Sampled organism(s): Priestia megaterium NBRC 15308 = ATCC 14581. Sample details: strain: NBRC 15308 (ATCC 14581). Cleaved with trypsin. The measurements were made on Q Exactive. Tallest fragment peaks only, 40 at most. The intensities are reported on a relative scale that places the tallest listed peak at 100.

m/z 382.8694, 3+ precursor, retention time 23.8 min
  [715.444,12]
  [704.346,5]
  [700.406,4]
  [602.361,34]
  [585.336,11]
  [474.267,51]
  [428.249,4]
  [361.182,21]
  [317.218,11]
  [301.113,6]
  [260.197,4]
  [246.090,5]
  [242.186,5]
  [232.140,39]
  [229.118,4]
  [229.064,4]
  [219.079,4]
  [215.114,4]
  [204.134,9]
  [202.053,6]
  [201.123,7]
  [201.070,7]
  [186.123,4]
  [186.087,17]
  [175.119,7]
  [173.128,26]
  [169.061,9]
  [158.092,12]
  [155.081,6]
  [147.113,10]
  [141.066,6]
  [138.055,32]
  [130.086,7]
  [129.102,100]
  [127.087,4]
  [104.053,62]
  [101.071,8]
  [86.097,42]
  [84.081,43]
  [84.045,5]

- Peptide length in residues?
  A total of 10 residues.

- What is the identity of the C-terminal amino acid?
  Arginine, R.

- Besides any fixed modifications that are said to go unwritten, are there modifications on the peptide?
  Negative.

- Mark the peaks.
  175.119 = y(1) +R | 232.140 = y(2) +G | 361.182 = y(3) +E | 474.267 = y(4) +I | 602.361 = y(5) +K | 715.444 = y(6) +I | 246.090 = b(2) +MN | 158.092 = y(1)-17 | 215.114 = y(2)-17 | 585.336 = y(5)-17 | 229.064 = b(2)-17 | 186.087 = internal NA | 201.123 = internal DI-28 | 229.118 = internal DI | 242.186 = internal IK | 301.113 = internal NAD | 428.249 = internal ADIK | 84.045 = imm(E-18) | 84.081 = imm(K-17) | 86.097 = imm(L/I) | 104.053 = imm(M)

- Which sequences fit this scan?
  MNADIKIEGR
Match probability: 0.99
Lower-ranked matches: none

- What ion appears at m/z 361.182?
  Peak at m/z 361.182, assigned y(3): the last 3 residues (EGR), charge 1+.